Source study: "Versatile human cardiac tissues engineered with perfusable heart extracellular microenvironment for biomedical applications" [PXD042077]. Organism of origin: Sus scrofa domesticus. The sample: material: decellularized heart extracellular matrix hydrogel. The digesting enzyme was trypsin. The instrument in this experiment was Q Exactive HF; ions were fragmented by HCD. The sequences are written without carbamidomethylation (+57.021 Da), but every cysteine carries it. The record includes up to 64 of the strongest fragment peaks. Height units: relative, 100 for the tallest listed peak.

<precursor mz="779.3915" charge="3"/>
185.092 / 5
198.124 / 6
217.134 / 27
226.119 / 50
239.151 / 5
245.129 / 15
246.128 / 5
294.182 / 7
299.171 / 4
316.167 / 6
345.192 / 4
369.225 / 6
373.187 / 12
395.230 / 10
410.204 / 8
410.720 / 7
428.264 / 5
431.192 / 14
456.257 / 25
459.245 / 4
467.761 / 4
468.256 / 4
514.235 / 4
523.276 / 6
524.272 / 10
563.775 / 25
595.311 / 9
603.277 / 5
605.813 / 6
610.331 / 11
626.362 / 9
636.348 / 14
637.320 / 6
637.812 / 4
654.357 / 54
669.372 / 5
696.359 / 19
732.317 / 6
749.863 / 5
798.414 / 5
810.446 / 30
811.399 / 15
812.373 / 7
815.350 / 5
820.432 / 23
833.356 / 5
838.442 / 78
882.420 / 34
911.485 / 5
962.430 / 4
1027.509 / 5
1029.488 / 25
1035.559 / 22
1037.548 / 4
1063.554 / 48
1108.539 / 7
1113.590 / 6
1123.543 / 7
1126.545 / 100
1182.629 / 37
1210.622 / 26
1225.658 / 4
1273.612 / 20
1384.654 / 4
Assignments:
294.182  y2+
395.230  y3+
524.272  y4+
595.311  y5+
696.359  y6+
882.420  y8+
1029.488  y9+
1126.545  y10+
563.775  y10++
1273.612  y11+
749.863  y13++
456.257  b4+
654.357  b6+
838.442  b8+
468.256  b9++
1063.554  b10+
1210.622  b11+
605.813  b11++
1108.539  y10-H2O+
1384.654  y12-NH3+
239.151  b2-NH3+
636.348  b6-H2O+
820.432  b8-H2O+
410.720  b8-H2O++
459.245  b9-H2O++
523.276  b10-H2O++
428.264  a4+
626.362  a6+
810.446  a8+
1035.559  a10+
1182.629  a11+
185.092  int. PS
198.124  int. PQ-CO
217.134  int. FP-CO
226.119  int. PQ
245.129  int. FP
316.167  int. PFA
373.187  int. PQF
410.204  int. PSPQ
431.192  int. PFAD
603.277  int. PFADTA
Potential peptides:
1. VRAEPTPSPQFPFADTAETFK (0.99)
Mods: none
Calculated mass: 2335.1485 Da
Intensity explained: 86%
Observed mass: 2335.153 Da